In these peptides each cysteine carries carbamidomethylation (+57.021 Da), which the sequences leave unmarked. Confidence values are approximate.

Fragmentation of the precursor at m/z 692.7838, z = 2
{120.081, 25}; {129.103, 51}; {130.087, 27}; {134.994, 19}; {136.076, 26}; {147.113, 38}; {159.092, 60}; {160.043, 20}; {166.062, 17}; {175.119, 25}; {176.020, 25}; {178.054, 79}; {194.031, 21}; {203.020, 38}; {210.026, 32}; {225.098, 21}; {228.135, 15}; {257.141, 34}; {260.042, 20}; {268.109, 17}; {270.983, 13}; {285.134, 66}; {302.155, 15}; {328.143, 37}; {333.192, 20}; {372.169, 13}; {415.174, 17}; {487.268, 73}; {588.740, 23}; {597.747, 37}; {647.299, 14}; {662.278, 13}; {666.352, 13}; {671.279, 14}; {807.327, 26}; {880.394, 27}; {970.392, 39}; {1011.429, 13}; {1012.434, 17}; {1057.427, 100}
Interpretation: (carb)-FHSYCCPGWK
Confidence: 85%
Next best: something else, 15%
Modifications: carbamylation on the N-terminus
Molecular formula: C62H81N17O16S2
Calculated mass: 1383.5489 Da
Bonds covered: 8 of 9
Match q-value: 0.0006
Assignments: 147.113: y1, 333.192: y2, 487.268: y4, 647.299: y5, 807.327: y6, 970.392: y7, 1057.427: y8, 597.747: y9++, 328.143: b2, 415.174: b3, 129.103: y1-H2O, 130.087: y1-NH3, 588.740: y9-H2O++, 225.098: internal-HS, 120.081: imm F, 136.076: imm Y, 159.092: imm W

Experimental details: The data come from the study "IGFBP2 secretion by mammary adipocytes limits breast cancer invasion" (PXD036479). Material from Homo sapiens was analysed. Sample conditions: material: conditioned medium; extract: GFP-trap immunoprecipitation after DTBP cross-linking. Digestion: trypsin. Note that the data were acquired on Q Exactive HF with HCD fragmentation.